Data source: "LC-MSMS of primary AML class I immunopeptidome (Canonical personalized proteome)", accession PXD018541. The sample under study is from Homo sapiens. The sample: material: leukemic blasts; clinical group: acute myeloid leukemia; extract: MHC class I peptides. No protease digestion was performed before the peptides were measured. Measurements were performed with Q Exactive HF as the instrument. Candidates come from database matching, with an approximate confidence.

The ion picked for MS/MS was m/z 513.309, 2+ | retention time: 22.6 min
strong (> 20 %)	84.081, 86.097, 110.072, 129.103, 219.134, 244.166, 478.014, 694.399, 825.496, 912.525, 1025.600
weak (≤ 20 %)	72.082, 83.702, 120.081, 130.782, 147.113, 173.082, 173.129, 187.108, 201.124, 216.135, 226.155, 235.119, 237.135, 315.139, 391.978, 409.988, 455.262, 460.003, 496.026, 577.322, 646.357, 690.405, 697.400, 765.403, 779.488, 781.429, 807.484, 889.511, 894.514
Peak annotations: 219.134: y2 +SL; 455.262: y4 +HV; 697.400: y6 +NK; 825.496: y7 +K; 912.525: y8 +S; 201.124: b2 +IS; 807.484: b7; 894.514: b8 +S; 690.405: b6-H2O; 173.129: a2; 779.488: a7; 187.108: VS internal; 216.135: SK internal; 237.135: HV internal; 72.082: immonium V; 84.081: immonium K-NH3; 86.097: immonium L/I; 110.072: immonium H
Suggested sequence: ISKNKHVSL
ID confidence: near certain
Molecular formula: C45H80N14O13
Matched intensity: 54%
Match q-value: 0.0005
Source protein: DNA dC->dU-editing enzyme APOBEC-3G (APOBEC3G, Q9HC16)
Position in protein: 299-307
Taxon: Homo sapiens
Residues the ladder does not order: N4-K5, H6-V7